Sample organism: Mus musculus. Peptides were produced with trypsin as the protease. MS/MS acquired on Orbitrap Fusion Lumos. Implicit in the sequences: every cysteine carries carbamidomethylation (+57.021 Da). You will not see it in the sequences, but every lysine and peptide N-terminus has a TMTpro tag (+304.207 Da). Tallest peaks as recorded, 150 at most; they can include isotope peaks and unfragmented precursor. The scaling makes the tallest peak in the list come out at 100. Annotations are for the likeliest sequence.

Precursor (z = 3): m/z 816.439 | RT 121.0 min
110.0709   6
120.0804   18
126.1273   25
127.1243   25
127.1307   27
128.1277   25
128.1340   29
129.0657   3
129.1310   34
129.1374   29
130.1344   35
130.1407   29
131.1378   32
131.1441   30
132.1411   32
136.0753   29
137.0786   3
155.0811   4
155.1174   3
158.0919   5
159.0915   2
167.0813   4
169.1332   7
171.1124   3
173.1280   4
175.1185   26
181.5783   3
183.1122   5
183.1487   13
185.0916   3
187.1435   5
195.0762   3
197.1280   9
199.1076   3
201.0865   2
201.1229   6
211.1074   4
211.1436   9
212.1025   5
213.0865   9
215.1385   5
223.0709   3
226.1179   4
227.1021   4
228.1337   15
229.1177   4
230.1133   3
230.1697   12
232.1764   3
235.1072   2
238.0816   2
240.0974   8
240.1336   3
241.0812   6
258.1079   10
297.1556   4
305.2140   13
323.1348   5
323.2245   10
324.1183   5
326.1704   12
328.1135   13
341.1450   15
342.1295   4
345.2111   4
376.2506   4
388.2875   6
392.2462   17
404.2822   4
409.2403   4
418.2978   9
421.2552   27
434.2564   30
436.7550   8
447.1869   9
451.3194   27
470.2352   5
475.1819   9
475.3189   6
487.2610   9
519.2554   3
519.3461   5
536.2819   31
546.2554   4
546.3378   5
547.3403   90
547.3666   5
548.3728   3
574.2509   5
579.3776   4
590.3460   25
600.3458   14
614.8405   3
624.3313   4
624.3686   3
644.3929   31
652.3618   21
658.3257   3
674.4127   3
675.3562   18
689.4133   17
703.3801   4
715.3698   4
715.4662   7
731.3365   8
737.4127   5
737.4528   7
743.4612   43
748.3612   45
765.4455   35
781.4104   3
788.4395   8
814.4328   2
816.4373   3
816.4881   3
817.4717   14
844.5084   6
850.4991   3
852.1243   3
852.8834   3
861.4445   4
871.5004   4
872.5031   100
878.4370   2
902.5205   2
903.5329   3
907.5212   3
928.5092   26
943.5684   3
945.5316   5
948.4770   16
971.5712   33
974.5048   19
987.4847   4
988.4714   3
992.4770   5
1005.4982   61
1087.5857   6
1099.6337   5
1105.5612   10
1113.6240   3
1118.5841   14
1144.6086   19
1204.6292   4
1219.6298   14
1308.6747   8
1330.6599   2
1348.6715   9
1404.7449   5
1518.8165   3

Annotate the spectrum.
| m/z | ion |
|---|---|
| 120.0804 | immonium F |
| 126.1273 | reporter ion |
| 127.1243 | reporter ion |
| 127.1307 | reporter ion |
| 128.1277 | reporter ion |
| 128.1340 | reporter ion |
| 129.1310 | reporter ion |
| 129.1374 | reporter ion |
| 130.1344 | reporter ion |
| 130.1407 | reporter ion |
| 131.1378 | reporter ion |
| 131.1441 | reporter ion |
| 132.1411 | reporter ion |
| 158.0919 | y1-NH3 |
| 169.1332 | PV-CO internal |
| 171.1124 | LG internal |
| 173.1280 | SI-CO internal |
| 175.1185 | y1 |
| 183.1122 | SI-H2O internal |
| 183.1487 | LP-CO internal |
| 185.0916 | PD-CO internal |
| 187.1435 | TL-CO internal |
| 197.1280 | PV internal |
| 201.1229 | SI internal |
| 211.1074 | VE-H2O internal |
| 211.1436 | LP internal |
| 213.0865 | PD internal |
| 215.1385 | TL internal |
| 228.1337 | VQ internal |
| 229.1177 | VE internal |
| 230.1133 | QE-CO internal |
| 240.0974 | QE-H2O internal |
| 258.1079 | QE internal |
| 305.2140 | whole tag |
| 326.1704 | PVE internal |
| 328.1135 | PDD internal |
| 421.2552 | y3 |
| 434.2564 | b1 |
| 475.1819 | PDDF internal |
| 519.2554 | y4-NH3 |
| 519.3461 | a2 |
| 536.2819 | y4 |
| 547.3403 | b2 |
| 574.2509 | PDDFV internal |
| 644.3929 | b3 |
| 715.4662 | a4 |
| 731.3365 | y6-NH3 |
| 743.4612 | b4 |
| 748.3612 | y6 |
| 816.4373 | p+++ |
| 844.5084 | a5 |
| 861.4445 | y7 |
| 872.5031 | b5 |
| 948.4770 | y8 |
| 971.5712 | b6 |
| 987.4847 | y9-H2O |
| 988.4714 | y9-NH3 |
| 1005.4982 | y9 |
| 1099.6337 | b7 |
| 1118.5841 | y10 |
| 1219.6298 | y11 |
| 1330.6599 | y12-H2O |
| 1348.6715 | y12 |

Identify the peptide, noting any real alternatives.
1) ELPVEVQETLGSIPDDFVR (99%)
Likely interfering peptide: GIDVQQVSLVINYDLPTNR, charge 3, m/z 816.78; its peaks: b2 475.3189, y4 487.2610, b3 590.3460, y5 600.3458, b4 689.4133, y6 715.3698, b5 817.4717, y7 878.4370, b6 945.5316, y8 992.4770, y9 1105.5612, y10 1204.6292, y12 1404.7449